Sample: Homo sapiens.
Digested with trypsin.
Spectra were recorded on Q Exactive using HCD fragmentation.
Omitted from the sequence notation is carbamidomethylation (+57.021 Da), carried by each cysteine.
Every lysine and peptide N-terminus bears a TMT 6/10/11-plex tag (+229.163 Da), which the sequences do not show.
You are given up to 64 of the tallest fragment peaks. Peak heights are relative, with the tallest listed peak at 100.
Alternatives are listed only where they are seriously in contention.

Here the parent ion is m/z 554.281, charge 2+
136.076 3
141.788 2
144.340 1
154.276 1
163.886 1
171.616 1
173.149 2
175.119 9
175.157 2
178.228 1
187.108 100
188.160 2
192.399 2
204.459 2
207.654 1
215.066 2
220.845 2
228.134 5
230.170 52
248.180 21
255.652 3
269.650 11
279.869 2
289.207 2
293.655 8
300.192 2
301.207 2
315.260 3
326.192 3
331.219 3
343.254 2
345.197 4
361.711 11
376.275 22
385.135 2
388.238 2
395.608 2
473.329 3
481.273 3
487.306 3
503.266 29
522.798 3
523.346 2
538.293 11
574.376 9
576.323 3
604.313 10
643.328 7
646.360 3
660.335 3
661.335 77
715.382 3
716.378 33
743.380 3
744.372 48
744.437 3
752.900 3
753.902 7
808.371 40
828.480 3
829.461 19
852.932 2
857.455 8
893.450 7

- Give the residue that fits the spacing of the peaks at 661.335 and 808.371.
  The gap is 147.036, which matches methionine (M) with oxidation, residue mass 147.035.

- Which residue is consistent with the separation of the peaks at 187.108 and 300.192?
  Observed difference: 113.084. Matching residue: leucine or isoleucine (L/I). Residue mass: 113.084.

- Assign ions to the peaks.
  187.108 is y2 +PA, 300.192 is y3 +L, 331.219 is b1 +T, 388.238 is b2 +G, 503.266 is b3 +D, 604.313 is b4 +T, 661.335 is b5 +G, 808.371 is b6 +M[Oxidation], 643.328 is b5-H2O, 744.372 is b6-CH4SO, 857.455 is b7-CH4SO, 576.323 is a4, 230.170 is cleaved tag

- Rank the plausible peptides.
  TGDTGM[Oxidation]LPA (99%)

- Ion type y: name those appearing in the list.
  y2 and y3.

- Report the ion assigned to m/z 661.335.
  The ion at m/z 661.335 is b5, corresponding to the first 5 residues (TGDTG), charge 1+.

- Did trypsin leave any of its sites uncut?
  No, none.